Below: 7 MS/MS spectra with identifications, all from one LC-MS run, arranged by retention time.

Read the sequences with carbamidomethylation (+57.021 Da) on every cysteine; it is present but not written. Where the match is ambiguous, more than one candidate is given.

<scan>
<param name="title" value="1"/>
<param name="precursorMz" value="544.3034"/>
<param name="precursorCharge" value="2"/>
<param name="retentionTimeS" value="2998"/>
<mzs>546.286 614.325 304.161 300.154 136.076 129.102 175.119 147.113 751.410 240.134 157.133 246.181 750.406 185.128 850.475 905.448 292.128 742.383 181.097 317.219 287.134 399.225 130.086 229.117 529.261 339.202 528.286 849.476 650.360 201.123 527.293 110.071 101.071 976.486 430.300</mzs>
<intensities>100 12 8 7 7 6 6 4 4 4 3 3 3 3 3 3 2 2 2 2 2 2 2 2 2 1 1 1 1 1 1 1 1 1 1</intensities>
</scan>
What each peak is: 147.113 y_1 +K, 240.134 b_2 +[Gln->pyro-Glu]-QK, 339.202 b_3 +V, 129.102 y_1-18, 130.086 y_1-17, 751.410 b_7-18, 101.071 imm Q
Matches:
1) [Gln->pyro-Glu]-QKVTTDIATK 0.90
Chemical formula: C47H82N12O17 | Cleavages seen: 3 of 9 | Observed mass: 1086.592 Da
Probably co-isolated: LAYQPVNER, charge 2, m/z 545.29; its peaks: 175.119 y_1, 185.128 b_2, 304.161 y_2, 614.325 y_5, 742.383 y_6, 905.448 y_7, 976.486 y_8

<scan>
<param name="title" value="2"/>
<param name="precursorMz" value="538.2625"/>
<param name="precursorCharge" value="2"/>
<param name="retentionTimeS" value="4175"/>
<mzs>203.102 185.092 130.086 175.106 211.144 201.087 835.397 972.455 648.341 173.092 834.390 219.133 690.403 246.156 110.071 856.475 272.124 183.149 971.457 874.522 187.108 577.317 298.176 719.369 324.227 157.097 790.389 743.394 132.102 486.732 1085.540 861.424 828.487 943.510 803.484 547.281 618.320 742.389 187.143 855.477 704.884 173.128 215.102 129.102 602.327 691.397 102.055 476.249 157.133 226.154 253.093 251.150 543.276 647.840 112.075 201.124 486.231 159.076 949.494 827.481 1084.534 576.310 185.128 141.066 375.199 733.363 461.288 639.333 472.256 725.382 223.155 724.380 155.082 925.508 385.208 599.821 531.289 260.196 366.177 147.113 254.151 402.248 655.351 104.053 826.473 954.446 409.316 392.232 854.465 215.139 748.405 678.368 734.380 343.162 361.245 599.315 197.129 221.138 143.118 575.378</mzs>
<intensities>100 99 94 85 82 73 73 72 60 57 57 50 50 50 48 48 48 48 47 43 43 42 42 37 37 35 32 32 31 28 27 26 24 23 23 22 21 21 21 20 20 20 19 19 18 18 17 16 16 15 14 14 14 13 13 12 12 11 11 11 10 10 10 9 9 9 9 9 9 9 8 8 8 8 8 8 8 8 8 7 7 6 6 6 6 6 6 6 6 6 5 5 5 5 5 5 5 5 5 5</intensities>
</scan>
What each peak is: 402.248 y_4, 531.289 y_5 +E, 602.327 y_6 +A, 733.363 y_7 +M, 790.389 y_8 +G, 861.424 y_9 +A, 215.102 b_2 +DV, 343.162 b_4 +AG, 187.108 a_2, 102.055 imm E, 104.053 imm M
Matches:
1) DVAGMAEAVGR 0.90
Chemical formula: C43H74N14O16S | Cleavages seen: 6 of 10 | Observed mass: 1074.510 Da
Probably co-isolated: AEALISETLK, charge 2, m/z 537.81; its peaks: 147.113 y_1, 201.087 b_2, 260.196 y_2, 272.124 b_3, 361.245 y_3, 385.208 b_4, 577.317 y_5, 690.403 y_6, 803.484 y_7, 874.522 y_8

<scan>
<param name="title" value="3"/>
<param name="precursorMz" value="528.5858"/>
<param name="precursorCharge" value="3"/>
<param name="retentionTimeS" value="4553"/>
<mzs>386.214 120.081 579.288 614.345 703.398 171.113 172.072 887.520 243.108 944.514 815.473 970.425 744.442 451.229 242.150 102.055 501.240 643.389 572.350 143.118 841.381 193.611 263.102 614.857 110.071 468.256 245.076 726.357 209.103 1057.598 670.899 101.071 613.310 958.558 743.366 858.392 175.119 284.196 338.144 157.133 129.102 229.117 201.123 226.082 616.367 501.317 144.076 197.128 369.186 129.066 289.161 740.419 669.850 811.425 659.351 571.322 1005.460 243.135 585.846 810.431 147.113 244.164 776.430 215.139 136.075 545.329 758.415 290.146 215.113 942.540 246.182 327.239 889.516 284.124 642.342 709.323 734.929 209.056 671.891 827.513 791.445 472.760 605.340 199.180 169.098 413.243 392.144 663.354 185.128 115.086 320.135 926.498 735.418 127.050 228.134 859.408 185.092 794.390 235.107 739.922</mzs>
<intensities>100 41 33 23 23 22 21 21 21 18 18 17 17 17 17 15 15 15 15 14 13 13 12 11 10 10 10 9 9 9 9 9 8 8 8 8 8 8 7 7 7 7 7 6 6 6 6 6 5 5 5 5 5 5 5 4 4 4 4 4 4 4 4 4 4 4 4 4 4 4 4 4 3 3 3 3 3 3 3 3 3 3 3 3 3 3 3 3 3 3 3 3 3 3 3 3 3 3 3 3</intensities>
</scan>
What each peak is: 175.119 y_1 +R, 289.161 y_3 +GG, 386.214 y_4 +P, 193.611 y_4^2, 501.240 y_5 +D, 743.366 y_7 +EL, 858.392 y_8 +D, 1005.460 y_9 +F, 209.103 b_2 +HA, 338.144 b_3 +E, 451.229 b_4 +L, 579.288 b_5 +Q, 290.146 b_5^2, 726.357 b_6 +F, 841.381 b_7 +D, 970.425 b_8 +E, 215.113 y_2-17, 369.186 y_4-17, 320.135 b_3-18, 709.323 b_6-17, 392.144 int FDE, 101.071 imm Q, 102.055 imm E, 110.071 imm H, 120.081 imm F
Matches:
1) HAELQFDELDPGGR 0.99
Chemical formula: C68H102N20O24 | Cleavages seen: 11 of 13 | Observed mass: 1582.736 Da
Probably co-isolated: NGALGIIEATAATRPK, charge 3, m/z 528.30; its peaks: 147.113 y_1, 172.072 b_2, 243.108 b_3, 244.164 y_2, 501.317 y_4, 572.350 y_5, 643.389 y_6, 815.473 y_8, 944.514 y_9, 1057.598 y_10

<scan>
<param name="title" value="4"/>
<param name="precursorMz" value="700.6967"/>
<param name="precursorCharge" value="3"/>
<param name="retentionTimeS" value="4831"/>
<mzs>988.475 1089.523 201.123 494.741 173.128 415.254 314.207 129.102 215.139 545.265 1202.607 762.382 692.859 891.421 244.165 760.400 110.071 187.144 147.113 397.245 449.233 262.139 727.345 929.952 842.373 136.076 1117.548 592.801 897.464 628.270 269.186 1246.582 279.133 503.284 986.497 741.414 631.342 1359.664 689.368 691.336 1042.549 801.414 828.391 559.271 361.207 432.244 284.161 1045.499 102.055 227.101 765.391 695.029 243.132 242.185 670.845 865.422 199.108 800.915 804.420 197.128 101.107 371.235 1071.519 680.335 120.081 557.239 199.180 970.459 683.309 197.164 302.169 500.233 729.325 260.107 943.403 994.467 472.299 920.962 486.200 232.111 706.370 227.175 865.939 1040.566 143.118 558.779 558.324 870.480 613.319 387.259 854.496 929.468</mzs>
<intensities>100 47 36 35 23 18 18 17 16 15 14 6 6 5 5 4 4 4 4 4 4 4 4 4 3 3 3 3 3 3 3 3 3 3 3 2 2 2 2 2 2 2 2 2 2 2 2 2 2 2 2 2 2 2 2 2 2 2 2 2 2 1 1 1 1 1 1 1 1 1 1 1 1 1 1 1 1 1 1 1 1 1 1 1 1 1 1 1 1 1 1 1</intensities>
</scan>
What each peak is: 147.113 y_1 +K, 244.165 y_2 +P, 558.324 y_5 +LNS, 689.368 y_6 +M, 760.400 y_7 +A, 897.464 y_8 +H, 449.233 y_8^2, 1117.548 y_10 +GY, 559.271 y_10^2, 1246.582 y_11 +E, 1359.664 y_12 +I, 680.335 y_12^2, 765.391 y_14^2 +GI, 800.915 y_15^2 +A, 865.422 y_16^2 +E, 929.952 y_17^2 +E, 986.497 y_18^2 +L, 242.185 b_2 +KL, 371.235 b_3 +E, 741.414 b_7, 854.496 b_8 +I, 1040.566 b_10 +EG, 670.845 b_12^2 +YH, 706.370 b_13^2 +A, 129.102 y_1-18, 920.962 y_17-18^2, 101.107 a_1, 695.029 precursor-17^3, 102.055 imm E, 110.071 imm H, 136.076 imm Y, 801.414 y_15^2 iso1
Matches:
1) KLEEAGIIEGYHAMLNSPK 0.90
Chemical formula: C93H150N24O29S | Cleavages seen: 15 of 18 | Observed mass: 2099.068 Da

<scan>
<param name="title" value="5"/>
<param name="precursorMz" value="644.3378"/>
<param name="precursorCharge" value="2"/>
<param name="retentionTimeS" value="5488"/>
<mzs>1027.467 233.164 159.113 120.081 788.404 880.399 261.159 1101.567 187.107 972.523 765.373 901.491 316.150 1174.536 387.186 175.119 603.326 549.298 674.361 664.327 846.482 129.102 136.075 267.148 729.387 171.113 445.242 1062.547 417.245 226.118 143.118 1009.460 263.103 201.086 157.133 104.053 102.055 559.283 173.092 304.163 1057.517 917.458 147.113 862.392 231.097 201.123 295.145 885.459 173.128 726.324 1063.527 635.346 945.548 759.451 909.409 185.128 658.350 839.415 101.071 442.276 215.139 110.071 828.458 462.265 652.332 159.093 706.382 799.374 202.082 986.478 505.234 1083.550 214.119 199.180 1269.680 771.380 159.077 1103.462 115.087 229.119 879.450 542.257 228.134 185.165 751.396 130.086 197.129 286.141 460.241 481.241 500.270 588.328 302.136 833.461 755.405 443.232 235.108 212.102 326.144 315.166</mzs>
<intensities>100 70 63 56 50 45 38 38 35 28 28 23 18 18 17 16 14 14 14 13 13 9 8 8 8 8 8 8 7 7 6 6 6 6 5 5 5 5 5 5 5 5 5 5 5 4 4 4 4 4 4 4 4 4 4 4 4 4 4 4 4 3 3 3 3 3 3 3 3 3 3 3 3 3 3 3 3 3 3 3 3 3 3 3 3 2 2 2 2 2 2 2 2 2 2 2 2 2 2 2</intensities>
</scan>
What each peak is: 175.119 y_1 +R, 304.163 y_2 +E, 417.245 y_3 +I, 603.326 y_4 +W, 674.361 y_5 +A, 788.404 y_6 +N, 901.491 y_7 +I, 972.523 y_8 +A, 1101.567 y_9 +E, 187.107 b_2 +SV, 316.150 b_3 +E, 387.186 b_4 +A, 500.270 b_5 +I, 771.380 y_6-17, 1083.550 y_9-18, 159.113 a_2, 102.055 imm E, 159.093 imm W
Matches:
1) SVEAINAWIER 0.99
Chemical formula: C57H90N16O18 | Cleavages seen: 9 of 10 | Observed mass: 1286.661 Da
Probably co-isolated: IFFDTDSSSIR, charge 2, m/z 644.31; its peaks: 261.159 b_2, 462.265 y_4, 549.298 y_5, 664.327 y_6, 765.373 y_7, 880.399 y_8, 1027.467 y_9, 1174.536 y_10

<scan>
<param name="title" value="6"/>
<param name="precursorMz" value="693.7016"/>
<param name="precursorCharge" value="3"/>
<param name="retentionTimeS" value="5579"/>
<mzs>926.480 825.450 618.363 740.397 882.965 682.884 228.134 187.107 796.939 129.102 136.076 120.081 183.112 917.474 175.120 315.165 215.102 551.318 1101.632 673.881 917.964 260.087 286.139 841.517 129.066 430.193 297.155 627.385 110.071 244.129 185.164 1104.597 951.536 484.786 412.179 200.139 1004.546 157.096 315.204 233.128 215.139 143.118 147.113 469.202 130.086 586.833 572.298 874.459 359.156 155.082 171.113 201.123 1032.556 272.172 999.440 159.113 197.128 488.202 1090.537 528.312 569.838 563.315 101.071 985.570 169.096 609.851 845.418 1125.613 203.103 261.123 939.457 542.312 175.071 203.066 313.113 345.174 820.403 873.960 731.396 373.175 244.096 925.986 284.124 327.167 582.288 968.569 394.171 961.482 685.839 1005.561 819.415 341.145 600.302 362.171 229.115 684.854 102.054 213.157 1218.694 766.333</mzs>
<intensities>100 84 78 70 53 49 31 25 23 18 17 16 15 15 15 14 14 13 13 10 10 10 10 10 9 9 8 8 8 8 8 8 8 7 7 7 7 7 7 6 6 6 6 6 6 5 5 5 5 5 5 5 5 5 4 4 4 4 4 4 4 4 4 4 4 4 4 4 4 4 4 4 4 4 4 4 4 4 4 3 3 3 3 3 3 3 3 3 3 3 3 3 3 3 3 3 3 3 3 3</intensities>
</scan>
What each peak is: 175.120 y_1 +R, 968.569 y_8, 484.786 y_8^2, 569.838 y_10^2 +GL, 618.363 y_11^2 +P, 682.884 y_12^2 +E, 740.397 y_13^2 +D, 796.939 y_14^2 +L, 825.450 y_15^2 +G, 882.965 y_16^2 +D, 926.480 y_17^2 +S, 129.066 b_2 +AG, 228.134 b_3 +V, 315.165 b_4 +S, 430.193 b_5 +D, 600.302 b_7 +GL, 951.536 y_8-17, 1218.694 y_11-17, 609.851 y_11-17^2, 673.881 y_12-18^2, 731.396 y_13-18^2, 873.960 y_16-18^2, 874.459 y_16-17^2, 917.474 y_17-18^2, 917.964 y_17-17^2, 297.155 b_4-18, 412.179 b_5-18, 469.202 b_6-18, 582.288 b_7-18, 101.071 a_2, 200.139 a_3, 129.102 int GV-28, 143.118 int GL-28, 155.082 int PG, 157.096 int GV, 159.113 int VS-28, 169.096 int VS-18, 171.113 int GL, 175.071 int SD-28, 187.107 int VS, 203.066 int SD, 244.129 int GVS, 260.087 int SDG, 284.124 int EPG, 286.139 int DGL, 359.156 int GVSD, 373.175 int SDGL, 102.054 imm E
Matches:
1) AGVSDGLDEPGLPLAENLRR 0.99
Chemical formula: C88H147N27O31 | Cleavages seen: 11 of 19 | Observed mass: 2078.083 Da

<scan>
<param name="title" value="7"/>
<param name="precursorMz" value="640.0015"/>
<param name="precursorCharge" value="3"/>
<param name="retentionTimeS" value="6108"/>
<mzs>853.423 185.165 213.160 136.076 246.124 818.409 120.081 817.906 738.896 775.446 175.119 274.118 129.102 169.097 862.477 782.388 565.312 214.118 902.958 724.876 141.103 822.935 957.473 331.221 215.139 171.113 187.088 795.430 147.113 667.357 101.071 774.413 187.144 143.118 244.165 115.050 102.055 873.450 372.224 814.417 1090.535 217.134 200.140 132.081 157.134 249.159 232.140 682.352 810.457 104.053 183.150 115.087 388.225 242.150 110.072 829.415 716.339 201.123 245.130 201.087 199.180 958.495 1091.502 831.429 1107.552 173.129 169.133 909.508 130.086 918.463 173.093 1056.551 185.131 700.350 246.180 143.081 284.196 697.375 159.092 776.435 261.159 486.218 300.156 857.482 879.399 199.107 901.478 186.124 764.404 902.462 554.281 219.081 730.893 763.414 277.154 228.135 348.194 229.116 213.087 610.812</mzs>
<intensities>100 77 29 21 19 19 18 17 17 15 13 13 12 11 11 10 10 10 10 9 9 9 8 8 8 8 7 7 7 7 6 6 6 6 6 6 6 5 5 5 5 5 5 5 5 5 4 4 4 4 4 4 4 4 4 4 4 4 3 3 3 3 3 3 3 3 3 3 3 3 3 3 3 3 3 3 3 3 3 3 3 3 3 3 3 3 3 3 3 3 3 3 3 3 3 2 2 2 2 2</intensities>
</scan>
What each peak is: 175.119 y_1 +R, 331.221 y_2 +R, 831.429 y_6, 1107.552 y_8 +FE, 554.281 y_8^2, 610.812 y_9^2 +I, 667.357 y_10^2 +L, 724.876 y_11^2 +D, 782.388 y_12^2 +D, 817.906 y_13^2 +A, 853.423 y_14^2 +A, 902.958 y_15^2 +V, 213.160 b_2 +LV, 284.196 b_3 +A, 814.417 y_6-17, 1090.535 y_8-17, 185.165 a_2, 115.087 int AA-28, 143.081 int AA, 143.118 int VA-28, 171.113 int VA, 201.123 int DL-28, 229.116 int DL, 242.150 int VAA, 261.159 int IF, 102.055 imm E, 120.081 imm F, 818.409 y_13^2 iso1
Matches:
1) LVAADDLIFEEELERR 0.99
Chemical formula: C84H136N22O29 | Cleavages seen: 11 of 15 | Observed mass: 1916.983 Da

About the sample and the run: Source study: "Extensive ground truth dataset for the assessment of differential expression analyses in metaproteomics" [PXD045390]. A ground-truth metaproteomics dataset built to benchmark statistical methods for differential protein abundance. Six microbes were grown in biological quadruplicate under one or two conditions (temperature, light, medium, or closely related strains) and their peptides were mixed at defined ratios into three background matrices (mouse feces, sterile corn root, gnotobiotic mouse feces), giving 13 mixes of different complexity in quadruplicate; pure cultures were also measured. The peptides come from proteins digested with trypsin. Peptides were fragmented with HCD and the spectra were recorded on Orbitrap Exploris 480.